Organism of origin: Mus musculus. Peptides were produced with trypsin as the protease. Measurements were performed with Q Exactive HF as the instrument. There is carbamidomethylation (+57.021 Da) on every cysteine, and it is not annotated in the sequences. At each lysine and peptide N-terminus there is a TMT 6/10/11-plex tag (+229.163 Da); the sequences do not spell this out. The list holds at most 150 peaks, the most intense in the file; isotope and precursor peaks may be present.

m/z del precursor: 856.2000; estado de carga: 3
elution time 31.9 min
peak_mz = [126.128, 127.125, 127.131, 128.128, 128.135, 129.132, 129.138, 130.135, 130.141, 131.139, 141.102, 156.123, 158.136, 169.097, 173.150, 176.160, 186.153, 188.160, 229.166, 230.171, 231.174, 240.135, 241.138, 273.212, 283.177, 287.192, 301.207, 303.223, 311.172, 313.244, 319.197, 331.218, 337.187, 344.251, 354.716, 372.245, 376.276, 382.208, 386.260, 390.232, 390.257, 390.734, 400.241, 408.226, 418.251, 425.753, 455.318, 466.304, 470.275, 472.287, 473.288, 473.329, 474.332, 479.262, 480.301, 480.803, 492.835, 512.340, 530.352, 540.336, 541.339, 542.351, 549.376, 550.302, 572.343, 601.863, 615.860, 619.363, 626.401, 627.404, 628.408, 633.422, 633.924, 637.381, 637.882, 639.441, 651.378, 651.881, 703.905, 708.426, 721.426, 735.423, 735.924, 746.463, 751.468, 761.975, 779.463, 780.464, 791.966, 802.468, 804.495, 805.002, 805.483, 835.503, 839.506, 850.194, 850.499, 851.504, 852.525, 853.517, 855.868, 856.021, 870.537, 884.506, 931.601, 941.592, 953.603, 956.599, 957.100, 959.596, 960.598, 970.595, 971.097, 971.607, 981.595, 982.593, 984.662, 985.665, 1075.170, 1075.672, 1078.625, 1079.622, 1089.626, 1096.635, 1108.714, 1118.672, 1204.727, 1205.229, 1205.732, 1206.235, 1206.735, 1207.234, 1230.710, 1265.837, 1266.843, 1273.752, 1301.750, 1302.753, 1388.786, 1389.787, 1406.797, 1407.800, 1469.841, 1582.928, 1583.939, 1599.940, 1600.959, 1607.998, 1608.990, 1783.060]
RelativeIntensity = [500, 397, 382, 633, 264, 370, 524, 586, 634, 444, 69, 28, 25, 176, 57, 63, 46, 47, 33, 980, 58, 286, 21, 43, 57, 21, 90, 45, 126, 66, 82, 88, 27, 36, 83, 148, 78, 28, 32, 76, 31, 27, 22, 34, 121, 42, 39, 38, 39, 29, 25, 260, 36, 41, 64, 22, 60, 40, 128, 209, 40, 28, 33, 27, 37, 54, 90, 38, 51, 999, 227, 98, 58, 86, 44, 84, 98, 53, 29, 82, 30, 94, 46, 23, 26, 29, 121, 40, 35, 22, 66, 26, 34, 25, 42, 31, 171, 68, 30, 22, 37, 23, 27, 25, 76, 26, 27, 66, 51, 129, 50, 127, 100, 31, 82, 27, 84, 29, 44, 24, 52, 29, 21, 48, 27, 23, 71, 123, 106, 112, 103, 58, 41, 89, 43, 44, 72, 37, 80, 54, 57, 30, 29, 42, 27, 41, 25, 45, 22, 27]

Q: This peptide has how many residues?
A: Number of residues: 17.

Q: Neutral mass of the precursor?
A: That works out to 2565.578 Da: (m/z − 1.00728) × 3.

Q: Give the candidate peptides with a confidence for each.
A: TSPSKPSSAPALKPGPK
Confidence: firm
Other candidates: none found

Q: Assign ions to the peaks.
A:
- 627.404: y4
- 230.171: whole tag
- 130.141: tag reporter
- 128.128: tag reporter
- 130.135: tag reporter
- 129.138: tag reporter
- 126.128: tag reporter
- 131.139: tag reporter
- 127.125: tag reporter
- 127.131: tag reporter
- 129.132: tag reporter
- 240.135: internal APA
- 128.135: tag reporter
- 473.329: y2
- 628.408: y4 13C
- 959.596: b5
- 530.352: y3
- 970.595: b13^2+
- 418.251: b2
- 971.097: b13^2+ 13C
- 633.422: y8^2+
- 651.378: b9^2+
- 735.423: b11^2+
- 615.860: b8^2+
- 1265.837: y8
- 331.218: b1
- 984.662: y5
- 639.441: internal PALK
- 376.276: y1
- 931.601: a5
- 1301.750: b9
- 804.495: y12^2+
- 480.301: b5^2+
- 492.835: y5^2+
- 633.924: y8^2+ 13C
- 231.174: whole tag 13C
- 651.881: b9^2+ 13C
- 960.598: b5 13C
- 735.924: b11^2+ 13C
- 303.223: a1
- 1607.998: y12
- 1075.170: y15^2+
- 1273.752: a9
- 1266.843: y8 13C
- 1582.928: b12
- 1230.710: b8
- 512.340: y3-H2O
- 455.318: y2-H2O
- 572.343: b7^2+
- 1302.753: b9 13C
- 474.332: y2 13C
- 791.966: b12^2+
- 549.376: y6^2+
- 971.607: b13^2+ 13C2
- 850.194: prec-H2O^3+
- 390.257: a2
- 1469.841: b11
- 985.665: y5 13C
- 542.351: internal PSK
- 1583.939: b12 13C
- 941.592: b5-H2O
- 805.002: y12^2+ 13C
- 1075.672: y15^2+ 13C
- 400.241: b2-H2O
- 480.803: b5^2+ 13C
- 1608.990: y12 13C
- 241.138: internal APA 13C

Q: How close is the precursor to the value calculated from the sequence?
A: Computed m/z 856.1961, giving +4.5 ppm error.

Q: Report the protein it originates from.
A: Microtubule-associated protein 4 (Map4, P27546), residues 759 to 775.

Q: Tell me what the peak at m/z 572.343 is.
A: m/z 572.343: b7^2+, the first 7 residues (TSPSKPS), charge 2+.

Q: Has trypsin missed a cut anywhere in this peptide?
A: It has none.